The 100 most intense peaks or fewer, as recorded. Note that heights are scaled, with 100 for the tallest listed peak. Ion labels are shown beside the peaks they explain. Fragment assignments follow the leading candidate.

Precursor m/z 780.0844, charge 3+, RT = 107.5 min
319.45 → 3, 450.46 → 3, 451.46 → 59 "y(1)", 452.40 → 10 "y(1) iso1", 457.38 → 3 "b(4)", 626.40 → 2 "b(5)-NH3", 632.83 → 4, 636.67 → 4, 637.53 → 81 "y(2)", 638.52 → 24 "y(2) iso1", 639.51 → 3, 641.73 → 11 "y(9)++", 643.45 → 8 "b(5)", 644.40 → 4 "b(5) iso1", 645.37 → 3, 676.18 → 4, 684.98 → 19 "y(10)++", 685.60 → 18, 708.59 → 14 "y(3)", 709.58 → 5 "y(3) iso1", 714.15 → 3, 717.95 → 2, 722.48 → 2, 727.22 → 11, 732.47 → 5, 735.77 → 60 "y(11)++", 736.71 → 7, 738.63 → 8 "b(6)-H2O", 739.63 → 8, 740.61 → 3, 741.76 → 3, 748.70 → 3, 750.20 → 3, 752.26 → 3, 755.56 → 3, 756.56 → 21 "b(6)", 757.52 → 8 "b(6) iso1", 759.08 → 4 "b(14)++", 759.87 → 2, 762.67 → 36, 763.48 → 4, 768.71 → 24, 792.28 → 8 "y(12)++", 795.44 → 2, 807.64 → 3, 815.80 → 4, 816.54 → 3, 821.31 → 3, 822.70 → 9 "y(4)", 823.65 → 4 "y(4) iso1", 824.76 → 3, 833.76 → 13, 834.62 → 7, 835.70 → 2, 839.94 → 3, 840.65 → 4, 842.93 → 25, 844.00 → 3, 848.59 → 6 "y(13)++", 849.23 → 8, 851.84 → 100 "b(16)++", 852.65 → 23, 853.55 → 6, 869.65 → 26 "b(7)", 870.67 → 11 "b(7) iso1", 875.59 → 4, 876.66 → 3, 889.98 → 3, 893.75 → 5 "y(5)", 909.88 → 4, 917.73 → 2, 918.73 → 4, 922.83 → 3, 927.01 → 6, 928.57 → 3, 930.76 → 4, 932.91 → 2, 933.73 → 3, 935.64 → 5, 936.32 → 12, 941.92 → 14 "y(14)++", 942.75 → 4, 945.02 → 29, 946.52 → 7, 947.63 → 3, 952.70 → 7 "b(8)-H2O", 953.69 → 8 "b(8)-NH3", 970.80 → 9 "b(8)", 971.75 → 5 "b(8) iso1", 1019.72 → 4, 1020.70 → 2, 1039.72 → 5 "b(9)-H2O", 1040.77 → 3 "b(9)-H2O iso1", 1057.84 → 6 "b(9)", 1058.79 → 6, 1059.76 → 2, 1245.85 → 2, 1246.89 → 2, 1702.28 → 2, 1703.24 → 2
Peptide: INTQWLLTSGTTEANAWK[+304.2071] (near certain, 99%)
Modifications: a TMTpro tag on K18
Formula: C99[13C]7H165N25[15N]2O32
Error: +1.0 ppm
Bond coverage: 11 of 17
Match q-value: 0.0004
Source protein: Streptavidin (P22629)
Taxon: Streptomyces avidinii
Observed mass: 2337.231 Da
Order not fixed by the main ion series: I1-Q4, G10-E13

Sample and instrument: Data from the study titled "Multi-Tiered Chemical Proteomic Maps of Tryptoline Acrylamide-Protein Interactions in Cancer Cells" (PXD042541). The sample was taken from Homo sapiens. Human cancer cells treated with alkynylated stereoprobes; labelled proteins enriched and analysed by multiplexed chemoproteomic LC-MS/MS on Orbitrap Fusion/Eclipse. Recorded for this sample: strain: Ramos; material: cells. The sample was digested using trypsin. The spectra were recorded with CID fragmentation. MS2 resolution: low (0.5 m/z tolerance).